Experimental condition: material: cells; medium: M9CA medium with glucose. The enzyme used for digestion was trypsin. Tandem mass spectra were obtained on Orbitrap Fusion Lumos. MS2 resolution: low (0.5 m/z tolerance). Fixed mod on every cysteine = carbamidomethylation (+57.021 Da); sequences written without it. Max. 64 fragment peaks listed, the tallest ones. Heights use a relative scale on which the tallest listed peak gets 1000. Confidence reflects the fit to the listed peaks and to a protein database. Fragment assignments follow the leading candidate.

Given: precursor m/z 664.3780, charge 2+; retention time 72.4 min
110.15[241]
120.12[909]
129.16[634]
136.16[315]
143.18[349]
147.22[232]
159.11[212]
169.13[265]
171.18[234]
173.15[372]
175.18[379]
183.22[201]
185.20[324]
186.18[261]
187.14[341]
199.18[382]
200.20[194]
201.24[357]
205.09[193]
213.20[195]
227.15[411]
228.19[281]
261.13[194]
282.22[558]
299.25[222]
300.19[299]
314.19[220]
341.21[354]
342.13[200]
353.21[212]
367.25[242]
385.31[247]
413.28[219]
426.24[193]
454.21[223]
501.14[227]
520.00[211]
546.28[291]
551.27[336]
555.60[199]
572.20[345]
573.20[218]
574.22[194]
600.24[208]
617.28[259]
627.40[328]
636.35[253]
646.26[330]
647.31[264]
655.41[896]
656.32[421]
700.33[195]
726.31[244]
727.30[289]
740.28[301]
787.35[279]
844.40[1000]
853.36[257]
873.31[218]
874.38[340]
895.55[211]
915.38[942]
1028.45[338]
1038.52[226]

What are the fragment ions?
175.18 = y1+; 546.28 = y4+; 617.28 = y5+; 787.35 = y7+; 844.40 = y8+; 915.38 = y9+; 1028.45 = y10+; 187.14 = b2+; 300.19 = b3+; 413.28 = b4+; 600.24 = y5-NH3+; 169.13 = b2-H2O+; 282.22 = b3-H2O+; 385.31 = a4+; 655.41 = prec-H2O++

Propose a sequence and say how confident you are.
VSILAGGLAGWQR [99%]

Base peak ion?
Identity of m/z 844.40: y8+ - the last 8 residues (GGLAGWQR), charge 1+.

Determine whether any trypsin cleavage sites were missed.
Missed sites: 0.